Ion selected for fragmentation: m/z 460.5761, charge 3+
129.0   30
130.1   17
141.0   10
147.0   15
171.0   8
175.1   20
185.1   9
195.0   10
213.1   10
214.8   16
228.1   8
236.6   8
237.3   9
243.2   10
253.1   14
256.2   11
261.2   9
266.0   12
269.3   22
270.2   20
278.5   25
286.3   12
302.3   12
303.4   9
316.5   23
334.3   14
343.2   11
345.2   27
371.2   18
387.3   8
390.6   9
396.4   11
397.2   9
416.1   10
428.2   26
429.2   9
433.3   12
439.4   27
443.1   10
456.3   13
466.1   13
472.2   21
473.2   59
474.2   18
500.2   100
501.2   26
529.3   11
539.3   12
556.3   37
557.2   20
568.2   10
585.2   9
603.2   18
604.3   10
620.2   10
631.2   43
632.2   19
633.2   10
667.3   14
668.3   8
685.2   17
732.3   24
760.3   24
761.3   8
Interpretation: LRTEMEM(+15.99)GLRK [0.90]; else LRTEM(+15.99)EMGLRK [0.05]
PTMs: oxidation on M7 | Monoisotopic mass: 1378.7061 Da | Intensity explained: 42% | Cleavages seen: 8 of 10 | Protein's organism: Rattus norvegicus | Observed mass: 1378.706 Da
Fragment matches (first sequence): 500.2 b4 | 473.2 y4 | 631.2 b5 | 129.0 y1-18 | 501.2 b4 M+1 | 760.3 b6 | 472.2 a4 | 632.2 b5 M+1 | 474.2 y4 M+1 | 371.2 b3 | 147.0 y1 | 253.1 b2-17 | 456.3 y4-17 | 539.3 b9^2 | 343.2 a3 | 416.1 y3 | 620.2 y5 | 761.3 b6 M+1 | 228.1 y4-18^2

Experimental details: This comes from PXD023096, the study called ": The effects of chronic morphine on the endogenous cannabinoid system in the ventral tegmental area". Origin (species): Rattus norvegicus. Sample conditions: strain: Sprague Dawley; material: ventral tegmental area tissue; extract: RIPA lysate, SDS-PAGE in-gel trypsin digest. Instrument: Orbitrap Fusion Lumos. Fragment masses are of low resolution, good to about 0.5 m/z.